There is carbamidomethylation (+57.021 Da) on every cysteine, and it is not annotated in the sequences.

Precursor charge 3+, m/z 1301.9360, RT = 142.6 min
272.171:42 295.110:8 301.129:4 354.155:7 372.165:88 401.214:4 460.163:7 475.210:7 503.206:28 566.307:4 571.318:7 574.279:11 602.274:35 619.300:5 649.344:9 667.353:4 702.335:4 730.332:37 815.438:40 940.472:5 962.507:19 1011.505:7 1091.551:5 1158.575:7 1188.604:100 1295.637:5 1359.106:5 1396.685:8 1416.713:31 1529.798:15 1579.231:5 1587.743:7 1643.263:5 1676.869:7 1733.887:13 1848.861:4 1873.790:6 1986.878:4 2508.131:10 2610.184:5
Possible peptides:
#1 AHYMVQPLAFHTPDCNCQGFIDLPEFPFGLEPR: confident, 99%
Molecular formula: C178H255N45O49S3 | Intensity explained: 94% | Cleavages seen: 20 of 32
Peak labels:
272.171 42 y2
295.110 8 int. YM
301.129 4 int. HY
354.155 7 b3-18
372.165 88 b3
401.214 4 y3
460.163 7 int. NCQG
475.210 7 a4
503.206 28 b4
566.307 4 int. PLAFH
571.318 7 y5
574.279 11 a5
602.274 35 b5
619.300 5 ?
649.344 9 ?
667.353 4 int. PLAFHT
702.335 4 a6
730.332 37 b6
815.438 40 y7
940.472 5 b8
962.507 19 y8
1011.505 7 b9
1091.551 5 y9
1158.575 7 b10
1188.604 100 y10
1295.637 5 b11
1359.106 5 ?
1396.685 8 b12
1416.713 31 y12
1529.798 15 y13
1579.231 5 y27-17^2
1587.743 7 y27^2
1643.263 5 y28-17^2
1676.869 7 y14
1733.887 13 y15
1848.861 4 ?
1873.790 6 ?
1986.878 4 ?
2508.131 10 y21
2610.184 5 ?

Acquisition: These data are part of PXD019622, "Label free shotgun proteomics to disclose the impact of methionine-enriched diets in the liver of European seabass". Organism: Dicentrarchus labrax. Experimental condition: material: liver; time: 85 days of feeding. Cleaved with trypsin. Instrument: Q Exactive.